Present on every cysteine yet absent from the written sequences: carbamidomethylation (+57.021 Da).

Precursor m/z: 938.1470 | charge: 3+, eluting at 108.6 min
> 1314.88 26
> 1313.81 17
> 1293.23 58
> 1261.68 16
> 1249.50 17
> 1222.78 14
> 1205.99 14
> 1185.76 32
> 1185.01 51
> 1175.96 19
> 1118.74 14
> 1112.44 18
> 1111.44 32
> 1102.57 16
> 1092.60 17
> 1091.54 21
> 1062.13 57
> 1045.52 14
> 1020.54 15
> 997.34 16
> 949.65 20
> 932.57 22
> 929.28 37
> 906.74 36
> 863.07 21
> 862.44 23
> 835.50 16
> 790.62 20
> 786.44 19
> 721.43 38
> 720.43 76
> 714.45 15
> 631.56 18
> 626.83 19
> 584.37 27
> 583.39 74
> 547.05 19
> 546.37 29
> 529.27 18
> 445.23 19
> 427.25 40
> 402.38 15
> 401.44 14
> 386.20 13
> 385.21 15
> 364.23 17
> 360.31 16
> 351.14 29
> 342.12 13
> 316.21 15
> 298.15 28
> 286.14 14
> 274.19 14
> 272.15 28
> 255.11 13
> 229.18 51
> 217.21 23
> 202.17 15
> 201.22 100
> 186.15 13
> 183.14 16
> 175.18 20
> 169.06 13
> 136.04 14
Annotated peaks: 175.18 y1; 272.15 y2; 385.21 y3; 583.39 y5; 720.43 y6; 835.50 y7; 1020.54 y9; 1091.54 y10; 546.37 y10++; 1261.68 y12; 631.56 y12++; 626.83 y17+++; 997.34 y18++; 1111.44 y20++; 1185.01 y21++; 1249.50 y22++; 862.44 y23+++; 229.18 b2; 316.21 b3; 445.23 b4; 255.11 y2-NH3; 298.15 b3-H2O; 427.25 b4-H2O; 201.22 a2; 584.37 y5 isotope; 721.43 y6 isotope; 1092.60 y10 isotope
Rank 1: DLSEFVEDFRTLVGIAANDHPTLPR
Certainty: near certain
Close rivals: none close
PTMs: none
Elemental formula: C125H194N34O40
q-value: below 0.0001
From protein: Monoacylglycerol lipase (MSMEG_0220, A0QNZ7)
Protein positions: 81-105
Neutral mass: 2811.419 Da
Residues the ladder does not order: D1-L2, V6-E7, F9-V13, G14-I15, A17-N18, P21-T22

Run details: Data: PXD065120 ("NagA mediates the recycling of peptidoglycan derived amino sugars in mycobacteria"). The sample originates from Mycolicibacterium smegmatis. Conditions of this sample: material: whole cells; medium: Middlebrook 7H9; time: mid-exponential phase (OD600 0.8); genotype: wild type. Proteolytic enzyme: trypsin. Spectra were acquired on Orbitrap Fusion. Fragment tolerance: 0.5 m/z.